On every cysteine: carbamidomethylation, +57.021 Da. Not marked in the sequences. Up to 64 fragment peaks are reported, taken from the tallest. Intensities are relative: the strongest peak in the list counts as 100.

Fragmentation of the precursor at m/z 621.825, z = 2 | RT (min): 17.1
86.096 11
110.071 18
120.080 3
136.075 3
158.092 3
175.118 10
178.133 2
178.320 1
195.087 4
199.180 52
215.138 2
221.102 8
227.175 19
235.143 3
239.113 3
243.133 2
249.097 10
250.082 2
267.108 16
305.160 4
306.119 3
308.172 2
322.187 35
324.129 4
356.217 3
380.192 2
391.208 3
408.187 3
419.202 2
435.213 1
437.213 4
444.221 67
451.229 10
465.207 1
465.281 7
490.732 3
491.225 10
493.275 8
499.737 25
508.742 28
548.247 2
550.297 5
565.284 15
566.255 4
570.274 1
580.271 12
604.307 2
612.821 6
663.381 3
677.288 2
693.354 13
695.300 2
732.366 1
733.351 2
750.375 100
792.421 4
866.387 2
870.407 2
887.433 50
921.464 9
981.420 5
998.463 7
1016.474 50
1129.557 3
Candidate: LIEHGLEEFR - 99%
Modifications: none | Formula: C56H87N15O17 | Calculated mass: 1241.6404 Da | Backbone bonds with an ion: 9 of 9 | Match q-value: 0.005
Ions assigned:
immonium L/I 86.096
immonium H 110.071
immonium F 120.080
y1-NH3+ 158.092
y1+ 175.118
HG internal 195.087
a2+ 199.180
IE-CO internal 215.138
b2+ 227.175
EH-CO internal 239.113
IE internal 243.133
EH-H2O internal 249.097
EH internal 267.108
y2-NH3+ 305.160
EHG-H2O internal 306.119
HGL internal 308.172
y2+ 322.187
EHG internal 324.129
b3+ 356.217
IEH internal 380.192
y7-H2O++ 435.213
IEHG internal 437.213
y7++ 444.221
y3+ 451.229
a4+ 465.281
b4+ 493.275
y8-H2O++ 499.737
y8++ 508.742
b5+ 550.297
y9++ 565.284
y4+ 580.271
parent-H2O++ 612.821
b6+ 663.381
y5+ 693.354
y6-H2O+ 732.366
y6-NH3+ 733.351
y6+ 750.375
b7+ 792.421
y7-NH3+ 870.407
y7+ 887.433
b8+ 921.464
y8-H2O+ 998.463
y8+ 1016.474
y9+ 1129.557

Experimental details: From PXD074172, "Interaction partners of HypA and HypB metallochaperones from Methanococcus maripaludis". The sample was sourced from Methanococcus maripaludis. The study identifies proteins that interact with the nickel metallochaperones HypA and HypB in the methanogen Methanococcus maripaludis. Strep-tagged HypA or HypB was overexpressed in M. maripaludis and affinity purified, and co-purifying proteins were identified by LC-MS/MS. Strep-tagged bait proteins purified on Strep-Tactin resin; bait-containing fractions combined and processed (some as gel bands); LC-MS/MS on Orbitrap Fusion Lumos. Sample details: material: Strep-Tactin affinity-purified protein complexes. The enzyme used for digestion was trypsin. Recorded on Orbitrap Fusion Lumos.